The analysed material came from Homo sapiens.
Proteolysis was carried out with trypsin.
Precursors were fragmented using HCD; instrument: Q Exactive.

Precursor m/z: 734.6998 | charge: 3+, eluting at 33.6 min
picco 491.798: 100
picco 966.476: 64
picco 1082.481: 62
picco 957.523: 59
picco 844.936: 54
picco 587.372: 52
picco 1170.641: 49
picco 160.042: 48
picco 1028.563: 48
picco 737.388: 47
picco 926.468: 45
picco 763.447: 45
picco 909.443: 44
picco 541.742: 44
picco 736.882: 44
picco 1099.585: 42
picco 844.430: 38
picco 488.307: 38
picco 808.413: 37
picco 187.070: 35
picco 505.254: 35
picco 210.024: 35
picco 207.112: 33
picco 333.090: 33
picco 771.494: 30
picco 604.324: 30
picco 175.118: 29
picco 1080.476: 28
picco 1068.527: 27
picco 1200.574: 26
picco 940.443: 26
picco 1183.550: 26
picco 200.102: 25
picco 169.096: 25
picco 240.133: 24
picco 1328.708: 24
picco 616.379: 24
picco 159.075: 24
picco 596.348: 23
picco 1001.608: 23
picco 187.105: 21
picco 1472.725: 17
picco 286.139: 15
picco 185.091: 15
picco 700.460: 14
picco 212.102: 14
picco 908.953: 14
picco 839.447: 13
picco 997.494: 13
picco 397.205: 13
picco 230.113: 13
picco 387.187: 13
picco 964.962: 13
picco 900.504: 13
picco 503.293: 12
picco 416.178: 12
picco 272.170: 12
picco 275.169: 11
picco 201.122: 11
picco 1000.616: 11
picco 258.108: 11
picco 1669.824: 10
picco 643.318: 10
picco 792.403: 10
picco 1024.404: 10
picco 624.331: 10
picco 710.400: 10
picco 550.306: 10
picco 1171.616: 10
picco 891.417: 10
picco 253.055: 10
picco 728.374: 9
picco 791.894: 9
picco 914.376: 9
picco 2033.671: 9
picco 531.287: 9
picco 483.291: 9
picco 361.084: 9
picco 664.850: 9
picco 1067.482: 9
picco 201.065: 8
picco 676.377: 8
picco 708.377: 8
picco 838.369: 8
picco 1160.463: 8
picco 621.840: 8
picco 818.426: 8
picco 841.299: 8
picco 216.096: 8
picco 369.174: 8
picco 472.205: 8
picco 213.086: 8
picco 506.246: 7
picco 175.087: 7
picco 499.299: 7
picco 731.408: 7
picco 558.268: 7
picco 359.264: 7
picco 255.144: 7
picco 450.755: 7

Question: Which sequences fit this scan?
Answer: {"VSAQESQGSSAAAAGHFLSLQR": "high"}

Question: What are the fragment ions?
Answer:
| m/z | ion |
|---|---|
| 957.523 | y8 |
| 844.936 | y17^2 M+1 |
| 1170.641 | y11 |
| 1028.563 | y9 |
| 737.388 | y15^2 M+1 |
| 763.447 | y6 |
| 736.882 | y15^2 |
| 1099.585 | y10 |
| 844.430 | y17^2 |
| 175.118 | y1 |
| 200.102 | internal-AAG |
| 169.096 | b2-H2O |
| 240.133 | b3-H2O |
| 1328.708 | y13 |
| 616.379 | y5 |
| 187.105 | b2 |
| 212.102 | internal-SAA-H2O |
| 908.953 | y18^2 |
| 230.113 | internal-SAA |
| 900.504 | y7 |
| 503.293 | y4 |
| 416.178 | internal-SAQE |
| 1669.824 | y17-H2O |
| 792.403 | y16-NH3^2 |
| 550.306 | y10^2 |
| 728.374 | y15-NH3^2 |
| 791.894 | y16-H2O^2 |
| 664.850 | y13^2 |
| 708.377 | y14^2 |
| 369.174 | b4-NH3 |
| 450.755 | y7^2 |

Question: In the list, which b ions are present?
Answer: b2.